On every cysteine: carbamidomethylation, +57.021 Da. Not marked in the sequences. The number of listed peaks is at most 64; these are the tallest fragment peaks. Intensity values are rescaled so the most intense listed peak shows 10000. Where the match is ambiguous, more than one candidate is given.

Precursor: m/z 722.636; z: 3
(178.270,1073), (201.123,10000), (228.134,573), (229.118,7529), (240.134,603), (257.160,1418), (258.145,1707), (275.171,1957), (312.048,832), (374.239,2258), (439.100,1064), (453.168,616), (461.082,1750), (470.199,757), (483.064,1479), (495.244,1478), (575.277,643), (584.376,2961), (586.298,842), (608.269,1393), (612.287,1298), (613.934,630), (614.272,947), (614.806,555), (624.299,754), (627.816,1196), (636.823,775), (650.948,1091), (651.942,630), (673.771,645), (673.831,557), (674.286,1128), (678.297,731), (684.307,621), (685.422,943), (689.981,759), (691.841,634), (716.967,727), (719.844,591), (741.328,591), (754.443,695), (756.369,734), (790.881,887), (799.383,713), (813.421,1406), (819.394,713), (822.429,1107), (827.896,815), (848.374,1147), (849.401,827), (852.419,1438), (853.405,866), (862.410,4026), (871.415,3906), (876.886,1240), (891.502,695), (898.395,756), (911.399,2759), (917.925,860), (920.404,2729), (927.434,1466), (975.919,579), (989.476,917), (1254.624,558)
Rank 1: VESGS(+79.97)QQTS(+79.97)IHS(+79.97)TPIVQK 0.65; or VESGS(+79.97)QQTS(+79.97)IHST(+79.97)PIVQK 0.15; or VESGS(+79.97)QQT(+79.97)SIHS(+79.97)TPIVQK 0.05; or VESGSQQT(+79.97)S(+79.97)IHS(+79.97)TPIVQK 0.05
Measured neutral mass: 2164.886 Da
Ions assigned, taking the likeliest candidate: 201.123 a2, 229.118 b2, 584.376 y5, 920.404 y16-H3PO4^2+, 374.239 y3, 275.171 y2, 258.145 y2-NH3, 495.244 y8^2+, 852.419 y7, 257.160 y2-H2O, 876.886 y15-H3PO4^2+, 848.374 y14-H3PO4^2+, 685.422 y6, 989.476 y8, 586.298 y10-H3PO4^2+, 636.823 y11-H3PO4^2+, 689.981 parent-H3PO4^3+, 754.443 y7-H3PO4, 891.502 y8-H3PO4, 741.328 y12-NH3^2+, 228.134 int. VQ

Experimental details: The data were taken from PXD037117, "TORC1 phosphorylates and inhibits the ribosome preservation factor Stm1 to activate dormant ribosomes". Species in the dataset: Saccharomyces cerevisiae and Homo sapiens. Sample conditions: extract: phosphopeptides (Fe(III)-IMAC enrichment). Spectrometer: Orbitrap Fusion Lumos.